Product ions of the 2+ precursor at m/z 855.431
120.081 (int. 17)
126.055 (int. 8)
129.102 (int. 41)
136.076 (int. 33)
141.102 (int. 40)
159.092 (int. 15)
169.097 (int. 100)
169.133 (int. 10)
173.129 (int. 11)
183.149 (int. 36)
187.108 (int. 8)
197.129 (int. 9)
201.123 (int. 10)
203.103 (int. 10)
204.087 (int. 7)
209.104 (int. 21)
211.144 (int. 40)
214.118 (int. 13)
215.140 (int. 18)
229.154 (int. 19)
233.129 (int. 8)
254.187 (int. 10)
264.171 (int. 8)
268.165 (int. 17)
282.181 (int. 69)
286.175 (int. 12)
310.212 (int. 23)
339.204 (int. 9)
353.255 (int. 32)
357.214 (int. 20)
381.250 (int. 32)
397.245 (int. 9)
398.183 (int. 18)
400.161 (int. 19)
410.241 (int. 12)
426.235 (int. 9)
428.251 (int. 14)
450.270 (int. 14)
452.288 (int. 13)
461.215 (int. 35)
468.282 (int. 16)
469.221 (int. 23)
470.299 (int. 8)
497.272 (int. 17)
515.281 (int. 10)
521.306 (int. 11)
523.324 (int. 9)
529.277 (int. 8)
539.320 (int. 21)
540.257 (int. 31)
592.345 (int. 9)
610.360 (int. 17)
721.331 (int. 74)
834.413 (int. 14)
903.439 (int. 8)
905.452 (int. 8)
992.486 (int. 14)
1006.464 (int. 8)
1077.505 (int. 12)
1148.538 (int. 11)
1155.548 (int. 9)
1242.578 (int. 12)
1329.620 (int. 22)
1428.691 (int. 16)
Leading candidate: APIVSSYSALPYHAAY (0.99)
Monoisotopic mass: 1708.8461 Da
Bond coverage: 10 of 15
From protein: Uncharacterized protein (HERILL_LOCUS4050, A0A7R8UHV2)
Protein's organism: Hermetia illucens
Observed mass: 1708.847 Da
Order not shown by the fragments: A1-P2, P11-Y12, H13-Y16
Interpreted peaks:
120.081 (int. 17) [none]
126.055 (int. 8) [none]
129.102 (int. 41) [none]
136.076 (int. 33) [immonium Y]
141.102 (int. 40) [a2]
159.092 (int. 15) [none]
169.097 (int. 100) [b2]
169.133 (int. 10) [none]
173.129 (int. 11) [none]
183.149 (int. 36) [internal PI-CO]
187.108 (int. 8) [internal VS]
197.129 (int. 9) [none]
201.123 (int. 10) [none]
203.103 (int. 10) [none]
204.087 (int. 7) [none]
209.104 (int. 21) [internal HA]
211.144 (int. 40) [internal PI]
214.118 (int. 13) [none]
215.140 (int. 18) [none]
229.154 (int. 19) [none]
233.129 (int. 8) [none]
254.187 (int. 10) [a3]
264.171 (int. 8) [b3-H2O]
268.165 (int. 17) [none]
282.181 (int. 69) [b3]
286.175 (int. 12) [none]
310.212 (int. 23) [internal PIV]
339.204 (int. 9) [none]
353.255 (int. 32) [a4]
357.214 (int. 20) [none]
381.250 (int. 32) [b4]
397.245 (int. 9) [internal PIVS]
398.183 (int. 18) [internal PYH]
400.161 (int. 19) [none]
410.241 (int. 12) [none]
426.235 (int. 9) [none]
428.251 (int. 14) [none]
450.270 (int. 14) [b5-H2O]
452.288 (int. 13) [none]
461.215 (int. 35) [y4]
468.282 (int. 16) [b5]
469.221 (int. 23) [internal PYHA]
470.299 (int. 8) [none]
497.272 (int. 17) [none]
515.281 (int. 10) [none]
521.306 (int. 11) [none]
523.324 (int. 9) [none]
529.277 (int. 8) [none]
539.320 (int. 21) [none]
540.257 (int. 31) [internal PYHAA]
592.345 (int. 9) [none]
610.360 (int. 17) [none]
721.331 (int. 74) [y6]
834.413 (int. 14) [y7]
903.439 (int. 8) [none]
905.452 (int. 8) [y8]
992.486 (int. 14) [y9]
1006.464 (int. 8) [none]
1077.505 (int. 12) [none]
1148.538 (int. 11) [none]
1155.548 (int. 9) [y10]
1242.578 (int. 12) [y11]
1329.620 (int. 22) [y12]
1428.691 (int. 16) [y13]

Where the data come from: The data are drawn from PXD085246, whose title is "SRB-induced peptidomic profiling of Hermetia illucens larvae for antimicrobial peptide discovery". Sample from Hermetia illucens. The sample: material: whole larvae; time: fifth-instar larvae, 24 h after challenge; treatment: untreated control; extract: 8 M urea lysate, ultrafiltration filtrate (peptides). No protease was added before measurement. Mass spectrometer: Q Exactive HF-X. Fragmentation method: HCD.